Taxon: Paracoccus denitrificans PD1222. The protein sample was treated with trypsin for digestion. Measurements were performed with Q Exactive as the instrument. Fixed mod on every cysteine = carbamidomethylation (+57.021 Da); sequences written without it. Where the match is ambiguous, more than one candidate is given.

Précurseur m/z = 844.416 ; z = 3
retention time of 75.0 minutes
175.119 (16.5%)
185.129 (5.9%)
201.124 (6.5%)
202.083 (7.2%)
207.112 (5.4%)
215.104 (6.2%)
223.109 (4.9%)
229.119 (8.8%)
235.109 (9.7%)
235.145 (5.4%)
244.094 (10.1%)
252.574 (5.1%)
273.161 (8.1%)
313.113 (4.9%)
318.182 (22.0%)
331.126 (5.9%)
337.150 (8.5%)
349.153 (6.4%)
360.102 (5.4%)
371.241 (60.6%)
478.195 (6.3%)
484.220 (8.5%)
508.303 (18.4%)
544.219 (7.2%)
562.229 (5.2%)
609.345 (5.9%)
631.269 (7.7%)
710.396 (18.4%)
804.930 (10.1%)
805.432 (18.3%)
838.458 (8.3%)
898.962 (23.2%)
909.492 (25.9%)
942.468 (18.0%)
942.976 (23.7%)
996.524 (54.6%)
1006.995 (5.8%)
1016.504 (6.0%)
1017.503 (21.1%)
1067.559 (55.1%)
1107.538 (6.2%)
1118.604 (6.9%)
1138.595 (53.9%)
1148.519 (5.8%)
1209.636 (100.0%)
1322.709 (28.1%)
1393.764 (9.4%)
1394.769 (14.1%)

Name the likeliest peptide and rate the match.
GIFSNESGMGSAAIAAASAQTTHPVR
Probability: 99%

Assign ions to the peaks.
y1 = 175.12, y3 = 371.24, y4 = 508.30, y5 = 609.35, y6 = 710.40, y7 = 838.46, y8 = 909.49, y9 = 996.52, y10 = 1067.56, y11 = 1138.60, y12 = 1209.64, y13 = 1322.71, y14 = 1393.76, y17++ = 804.93, y19++ = 898.96, y20++ = 942.47, y21++ = 1007.00, y23++ = 1107.54, b3 = 318.18, b6-NH3 = 631.27, int(AI) = 185.13, int(SN) = 202.08, int(FS-CO) = 207.11, int(FS) = 235.11, int(NE) = 244.09, int(SNE-H2O) = 313.11, int(SNE) = 331.13, int(FSN) = 349.15, int(FSNE) = 478.20, y17++ iso1 = 805.43, y20++ iso1 = 942.98, y14 iso1 = 1394.77

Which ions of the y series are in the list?
y1, y3, y4, y5, y6, y7, y8, y9, y10, y11, y12, y13, y14, y17, y19, y20, y21 and y23.